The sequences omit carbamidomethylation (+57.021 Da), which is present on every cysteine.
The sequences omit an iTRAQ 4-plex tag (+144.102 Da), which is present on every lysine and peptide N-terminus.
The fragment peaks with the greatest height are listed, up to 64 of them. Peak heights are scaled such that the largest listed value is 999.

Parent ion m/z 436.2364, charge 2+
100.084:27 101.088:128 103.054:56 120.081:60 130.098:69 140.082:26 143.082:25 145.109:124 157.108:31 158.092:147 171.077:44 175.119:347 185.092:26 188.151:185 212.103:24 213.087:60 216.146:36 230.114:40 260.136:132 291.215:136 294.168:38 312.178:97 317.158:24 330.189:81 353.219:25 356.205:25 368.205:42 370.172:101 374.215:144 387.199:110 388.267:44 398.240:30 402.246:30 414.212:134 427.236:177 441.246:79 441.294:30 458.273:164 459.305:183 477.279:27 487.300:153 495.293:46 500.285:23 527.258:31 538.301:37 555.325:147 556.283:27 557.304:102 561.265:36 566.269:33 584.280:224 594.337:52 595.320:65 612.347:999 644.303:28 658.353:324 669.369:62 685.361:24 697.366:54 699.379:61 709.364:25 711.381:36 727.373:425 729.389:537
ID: DGPP[Oxidation]GLR (probable, 90%)
PTMs: oxidation on P4; Formula: C34[13C]3H62N11[15N]O12; Calculated monoisotopic mass: 870.4681 Da; Error: -11.3 ppm; Bond coverage: 6 of 6; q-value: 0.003; Protein match: Collagen alpha-1(V) chain (COL5A1, P20908); Protein's organism: Homo sapiens; Precursor neutral mass: 870.458 Da
Ions assigned: y6 at 612.347 | y1 at 175.119 | b5 at 584.280 | parent-H2O++ at 427.236 | y4 at 458.273 | y5 at 555.325 | y1-NH3 at 158.092 | b3 at 414.212 | b1 at 260.136 | intact tag at 145.109 | y4-NH3 at 441.246 | y6-NH3 at 595.320 | a6 at 669.369 | b6 at 697.366 | internal P[Oxidation]G at 171.077 | y5-NH3 at 538.301 | b5-H2O at 566.269 | b4 at 527.258 | y1-H2O at 157.108 | a5 at 556.283 | internal P[Oxidation]G-CO at 143.082 | b2 at 317.158

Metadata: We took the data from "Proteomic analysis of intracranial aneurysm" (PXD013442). Source species: Homo sapiens. Sample conditions: material: brain vessel tissue; groups in itraq mix: control and three intracranial aneurysm subgroups (pooled). Enzymatic digestion was performed using trypsin. MS/MS on LTQ Orbitrap, fragmentation by HCD.